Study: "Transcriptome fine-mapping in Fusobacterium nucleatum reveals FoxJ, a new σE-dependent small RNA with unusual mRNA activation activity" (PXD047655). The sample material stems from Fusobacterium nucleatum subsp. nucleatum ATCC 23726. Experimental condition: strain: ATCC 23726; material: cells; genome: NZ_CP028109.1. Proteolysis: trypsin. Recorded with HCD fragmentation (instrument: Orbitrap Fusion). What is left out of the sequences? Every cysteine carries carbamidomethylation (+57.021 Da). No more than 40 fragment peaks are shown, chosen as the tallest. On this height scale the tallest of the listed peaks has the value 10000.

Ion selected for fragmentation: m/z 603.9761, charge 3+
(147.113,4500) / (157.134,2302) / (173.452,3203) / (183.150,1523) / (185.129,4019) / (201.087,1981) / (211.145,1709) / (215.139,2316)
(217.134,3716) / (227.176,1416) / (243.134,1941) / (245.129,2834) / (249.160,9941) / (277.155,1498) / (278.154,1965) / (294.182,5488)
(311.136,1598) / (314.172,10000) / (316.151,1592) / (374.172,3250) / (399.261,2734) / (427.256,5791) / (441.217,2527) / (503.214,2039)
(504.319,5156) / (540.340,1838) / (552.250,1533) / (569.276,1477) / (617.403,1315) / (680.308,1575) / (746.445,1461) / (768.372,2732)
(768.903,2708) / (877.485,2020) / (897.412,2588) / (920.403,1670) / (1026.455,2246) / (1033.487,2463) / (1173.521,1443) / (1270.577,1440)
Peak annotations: 147.11 (y1); 278.15 (y2); 441.22 (y3); 569.28 (y4); 768.37 (y6); 897.41 (y7); 1026.46 (y8); 1173.52 (y9); 1270.58 (y10); 185.13 (b2); 314.17 (b3); 427.26 (b4); 540.34 (b5); 552.25 (y4-17); 680.31 (y5-17); 157.13 (a2); 399.26 (a4); 183.15 (int. IP-28); 201.09 (int. AE); 211.15 (int. IP); 215.14 (int. EI-28); 217.13 (int. PF-28); 227.18 (int. II); 243.13 (int. EI); 245.13 (int. PF); 374.17 (int. PFE); 503.21 (int. PFEE)
Peptide: LAEIIPFEEAQQYMK (secure)
Precursor mass error: +2.5 ppm; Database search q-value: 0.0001; Precursor neutral mass: 1808.906 Da